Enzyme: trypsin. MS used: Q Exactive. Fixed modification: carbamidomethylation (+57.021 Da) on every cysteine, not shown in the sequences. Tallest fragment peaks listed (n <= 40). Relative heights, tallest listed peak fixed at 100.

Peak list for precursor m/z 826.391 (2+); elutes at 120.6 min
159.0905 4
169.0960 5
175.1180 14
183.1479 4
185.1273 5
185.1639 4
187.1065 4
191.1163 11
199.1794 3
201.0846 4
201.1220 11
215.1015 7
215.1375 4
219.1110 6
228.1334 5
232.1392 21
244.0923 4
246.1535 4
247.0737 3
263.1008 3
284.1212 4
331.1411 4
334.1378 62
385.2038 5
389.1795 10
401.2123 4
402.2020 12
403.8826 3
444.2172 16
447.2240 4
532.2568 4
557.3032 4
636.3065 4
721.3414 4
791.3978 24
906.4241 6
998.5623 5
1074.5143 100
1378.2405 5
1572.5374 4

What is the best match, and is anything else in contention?
* AFDMLPADAYLPDGR | 0.98

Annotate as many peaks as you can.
{"175.1180": "y(1)", "232.1392": "y(2)", "444.2172": "y(4)", "557.3032": "y(5)", "791.3978": "y(7)", "906.4241": "y(8)", "1074.5143": "y(10)", "219.1110": "b(2)", "334.1378": "b(3)", "191.1163": "a(2)", "169.0960": "int. PA", "247.0737": "int. DM", "263.1008": "int. FD", "284.1212": "int. PAD"}

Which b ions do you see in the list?
b2 and b3.

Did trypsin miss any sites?
Missed sites: 0.

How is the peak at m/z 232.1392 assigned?
The peak at m/z 232.1392 is y(2): the last 2 residues (GR), charge 1+.

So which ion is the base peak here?
The ion at m/z 1074.5143 is y(10), corresponding to the last 10 residues (PADAYLPDGR), charge 1+.